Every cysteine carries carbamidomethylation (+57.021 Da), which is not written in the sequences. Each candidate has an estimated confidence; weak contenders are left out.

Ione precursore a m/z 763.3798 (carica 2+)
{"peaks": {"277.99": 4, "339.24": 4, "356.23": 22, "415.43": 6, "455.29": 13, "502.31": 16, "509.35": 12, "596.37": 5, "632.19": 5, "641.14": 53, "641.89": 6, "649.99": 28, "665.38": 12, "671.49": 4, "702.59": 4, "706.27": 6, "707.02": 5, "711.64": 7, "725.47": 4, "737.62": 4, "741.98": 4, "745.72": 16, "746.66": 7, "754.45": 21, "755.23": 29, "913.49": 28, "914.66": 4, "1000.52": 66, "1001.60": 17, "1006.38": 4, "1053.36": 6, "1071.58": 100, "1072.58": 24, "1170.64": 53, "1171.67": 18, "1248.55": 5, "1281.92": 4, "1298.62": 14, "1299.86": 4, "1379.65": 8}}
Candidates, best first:
  NLQVASFTYSHMK (99%)
Modified residues: none; Molecular formula: C68H104N18O20S; Calculated mass: 1524.7395 Da; Explained intensity: 81%; Backbone bonds with an ion: 10 of 12; Precursor neutral mass: 1524.745 Da; Termini: one end was not made by the enzyme; Order not shown by the fragments: N1-L2, F7-T8
Peak annotations:
339.24,b3-NH3+
356.23,b3+
415.43,y3+
455.29,b4+
502.31,y4+
509.35,b5-NH3+
596.37,b6-NH3+
641.14,y11-H2O++
649.99,y11++
665.38,y5+
754.45,precursor-H2O++
913.49,y7+
914.66,y7+ 13C
1000.52,y8+
1001.60,y8+ 13C
1071.58,y9+
1072.58,y9+ 13C
1170.64,y10+
1171.67,y10+ 13C
1248.55,b11+
1298.62,y11+
1379.65,b12+

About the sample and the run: The material is from Oncorhynchus mykiss. Sample conditions: material: egg; extract: 1% SDS lysate, in-gel trypsin digest. Digestion: trypsin. Spectra from LTQ Orbitrap Elite, fragmentation method CID. Expect fragment mass errors of up to 0.5 m/z.